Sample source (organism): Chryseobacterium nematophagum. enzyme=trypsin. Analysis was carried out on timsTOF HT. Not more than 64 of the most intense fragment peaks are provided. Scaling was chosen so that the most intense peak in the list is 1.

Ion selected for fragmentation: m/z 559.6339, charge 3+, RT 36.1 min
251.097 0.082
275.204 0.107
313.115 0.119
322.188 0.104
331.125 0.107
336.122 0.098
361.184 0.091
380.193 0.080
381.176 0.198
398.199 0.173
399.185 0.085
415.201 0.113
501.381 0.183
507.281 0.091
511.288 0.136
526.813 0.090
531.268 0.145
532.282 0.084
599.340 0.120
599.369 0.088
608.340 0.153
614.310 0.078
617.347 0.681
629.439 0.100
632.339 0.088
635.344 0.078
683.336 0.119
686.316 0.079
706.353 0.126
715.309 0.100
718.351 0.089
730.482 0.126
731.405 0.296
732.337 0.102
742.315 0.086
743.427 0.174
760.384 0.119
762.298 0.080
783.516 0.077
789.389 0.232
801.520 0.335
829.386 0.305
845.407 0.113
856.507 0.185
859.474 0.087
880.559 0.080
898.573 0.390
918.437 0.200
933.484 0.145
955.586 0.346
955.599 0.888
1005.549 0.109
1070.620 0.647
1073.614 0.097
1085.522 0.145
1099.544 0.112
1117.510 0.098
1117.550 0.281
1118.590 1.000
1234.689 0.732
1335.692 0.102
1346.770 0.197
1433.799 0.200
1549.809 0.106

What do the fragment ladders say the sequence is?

The 3+ precursor ion, m/z 559.6339, has neutral mass 1675.880 Da.

y series, C-terminal end first, starting from the mass of water plus a proton (19.018):
y2 275.204: +256.186 = a gap consistent with K + K
y4 501.381: +226.177 = a gap consistent with L/I + L/I
y5 629.439: +128.058 = Q
y6 730.482: +101.043 = T
y7 801.520: +71.038 = A
y8 898.573: +97.053 = P
y9 955.599: +57.026 = G
y10 1070.620: +115.021 = D
y12 1346.770: +276.150 = a mass that would fit L/I + Y
y13 1433.799: +87.029 = S
Intact peptide (MH+) less the final y ion: 243.09 = a mass that would fit D + Q, or E + N, or G + W

These singly charged ions give only part of the sequence: (243.09 Da)S(276.150 Da)DGPATQ(226.177 Da)(256.186 Da).

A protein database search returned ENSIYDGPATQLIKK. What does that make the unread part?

- EN: calculated 243.086, observed 243.09
- IY: calculated 276.147, observed 276.150
- LI: calculated 226.168, observed 226.177
- KK: calculated 256.190, observed 256.186
Total: 1675.878 Da calculated, 1675.880 Da from the precursor.

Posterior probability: 0.99
Ions assigned:
  275.20 y(2)
  313.12 b(3)-H2O
  331.13 b(3)
  501.38 y(4)
  511.29 PATQL internal
  526.81 y(10)-H2O^2
  608.34 y(11)-H2O^2
  617.35 y(11)^2
  629.44 y(5)
  730.48 y(6)
  762.30 b(7)-NH3
  783.52 y(7)-H2O
  801.52 y(7)
  880.56 y(8)-H2O
  898.57 y(8)
  955.60 y(9)
  1070.62 y(10)
  1346.77 y(12)
  1433.80 y(13)